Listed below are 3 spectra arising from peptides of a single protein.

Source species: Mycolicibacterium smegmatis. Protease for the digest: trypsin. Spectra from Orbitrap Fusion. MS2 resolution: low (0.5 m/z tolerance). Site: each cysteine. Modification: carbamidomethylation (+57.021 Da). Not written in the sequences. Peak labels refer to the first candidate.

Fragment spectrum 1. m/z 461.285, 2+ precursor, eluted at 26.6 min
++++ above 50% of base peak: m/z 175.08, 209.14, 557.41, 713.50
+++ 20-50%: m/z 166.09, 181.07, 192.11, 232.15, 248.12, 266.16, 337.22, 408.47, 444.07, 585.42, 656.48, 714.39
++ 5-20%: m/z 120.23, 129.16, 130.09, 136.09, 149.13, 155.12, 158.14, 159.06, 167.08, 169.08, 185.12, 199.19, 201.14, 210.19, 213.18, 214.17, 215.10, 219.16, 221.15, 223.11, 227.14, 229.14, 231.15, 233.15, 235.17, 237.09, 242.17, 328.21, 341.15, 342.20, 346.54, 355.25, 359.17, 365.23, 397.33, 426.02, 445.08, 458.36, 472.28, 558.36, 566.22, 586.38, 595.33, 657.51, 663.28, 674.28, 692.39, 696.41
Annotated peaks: 158.14 [y1-17], 175.08 [y1], 181.07 [a2], 209.14 [b2], 229.14 [y2-17], 337.22 [b3], 359.17 [y3], 426.02 [y7^2], 472.28 [y4], 585.42 [y5], 586.38 [y5 M+1], 696.41 [y6-17], 713.50 [y6], 714.39 [y6 M+1]
Match: AHQILLAR (almost certain)

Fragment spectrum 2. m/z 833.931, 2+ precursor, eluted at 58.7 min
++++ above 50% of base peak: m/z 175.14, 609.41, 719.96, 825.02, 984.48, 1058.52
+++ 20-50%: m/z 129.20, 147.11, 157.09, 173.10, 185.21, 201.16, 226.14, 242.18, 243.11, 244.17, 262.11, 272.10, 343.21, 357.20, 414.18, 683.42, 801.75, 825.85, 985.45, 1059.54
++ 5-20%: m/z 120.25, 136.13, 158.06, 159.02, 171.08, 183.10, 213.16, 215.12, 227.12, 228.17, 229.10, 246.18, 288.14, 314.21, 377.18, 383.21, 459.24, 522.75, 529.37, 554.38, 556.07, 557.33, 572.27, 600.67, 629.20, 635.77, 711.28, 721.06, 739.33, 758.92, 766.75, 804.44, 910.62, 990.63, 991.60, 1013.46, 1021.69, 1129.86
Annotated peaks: 136.13 [imm(Y)], 157.09 [y1-18], 175.14 [y1], 201.16 [a2], 229.10 [b2], 244.17 [y2-18], 262.11 [y2], 343.21 [b3], 414.18 [b4], 609.41 [y5], 683.42 [b6], 719.96 [y12^2], 825.02 [precursor-18^2], 984.48 [y8], 985.45 [y8 M+1], 1058.52 [b9], 1059.54 [b9 M+1]
Match: VENALRPYDLSFSR (almost certain)

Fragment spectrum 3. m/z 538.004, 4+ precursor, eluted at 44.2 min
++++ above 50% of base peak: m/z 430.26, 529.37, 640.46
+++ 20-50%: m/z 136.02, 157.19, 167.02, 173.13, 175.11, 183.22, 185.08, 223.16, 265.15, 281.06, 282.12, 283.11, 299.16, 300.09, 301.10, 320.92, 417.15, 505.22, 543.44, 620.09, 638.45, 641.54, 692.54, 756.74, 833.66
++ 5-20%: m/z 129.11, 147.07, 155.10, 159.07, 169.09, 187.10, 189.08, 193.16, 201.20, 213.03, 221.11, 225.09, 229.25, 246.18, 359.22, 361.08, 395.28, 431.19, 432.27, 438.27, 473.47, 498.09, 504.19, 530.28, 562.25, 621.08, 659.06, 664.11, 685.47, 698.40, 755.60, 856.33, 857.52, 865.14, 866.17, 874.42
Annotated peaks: 157.19 [a2 or y1-18], 175.11 [y1], 185.08 [b2], 246.18 [y2], 320.92 [y6^2], 359.22 [y3], 417.15 [b8^2], 430.26 [y4], 431.19 [y4 M+1], 543.44 [y5], 638.45 [b12-18^2], 640.46 [y6], 641.54 [y6 M+1], 659.06 [y12^2 or b19^3], 755.60 [b14^2 or y7], 833.66 [y15^2]
Match: PSSPDSFDHADHTDPIALAR (almost certain)

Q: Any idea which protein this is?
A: Transcriptional regulator, MarR family protein (MSMEG_1492, A0QSI6).

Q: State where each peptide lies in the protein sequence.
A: PSSPDSFDHADHTDPIALAR (2-21), AHQILLAR (45-52), VENALRPYDLSFSR (53-66).

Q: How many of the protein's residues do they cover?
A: They account for 42 of the protein's 173 residues (24%).